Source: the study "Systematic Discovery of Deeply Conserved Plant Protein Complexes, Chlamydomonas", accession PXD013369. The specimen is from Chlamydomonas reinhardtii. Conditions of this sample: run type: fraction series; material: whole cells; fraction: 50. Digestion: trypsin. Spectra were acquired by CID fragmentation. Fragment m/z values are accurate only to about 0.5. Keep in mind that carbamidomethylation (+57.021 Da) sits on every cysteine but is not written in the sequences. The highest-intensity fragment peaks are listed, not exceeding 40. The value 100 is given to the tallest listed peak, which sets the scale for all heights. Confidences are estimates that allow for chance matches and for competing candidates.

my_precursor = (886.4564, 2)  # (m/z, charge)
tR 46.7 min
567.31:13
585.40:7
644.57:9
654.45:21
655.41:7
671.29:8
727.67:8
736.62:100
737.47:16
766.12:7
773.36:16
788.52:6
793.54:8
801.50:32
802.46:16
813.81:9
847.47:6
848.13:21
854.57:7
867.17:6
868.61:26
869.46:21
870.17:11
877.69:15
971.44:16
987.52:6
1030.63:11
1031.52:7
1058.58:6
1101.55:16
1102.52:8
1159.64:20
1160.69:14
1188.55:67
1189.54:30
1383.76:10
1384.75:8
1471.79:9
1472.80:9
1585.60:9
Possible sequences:
#1 WNPSKENDFPGVILR: 0.99
Modified residues: none
Calculated monoisotopic mass: 1770.9053 Da
Precursor error: -4.0 ppm
Explained intensity: 51%
Bond coverage: 7 of 14
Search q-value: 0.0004
Protein match: Oxygen-evolving enhancer protein 2, chloroplastic (PSBP, P11471)
Species: Chlamydomonas reinhardtii
Assigned peaks:
654.45 y6
801.50 y7
1030.63 y9
1159.64 y10
644.57 y11^2
1471.79 y13
736.62 y13^2
793.54 y14^2
971.44 b8
1101.55 b9-NH3
585.40 a5
877.69 p-H2O^2
655.41 y6+i
802.46 y7+i
1031.52 y9+i
1102.52 b9-NH3+i
1160.69 y10+i
1472.80 y13+i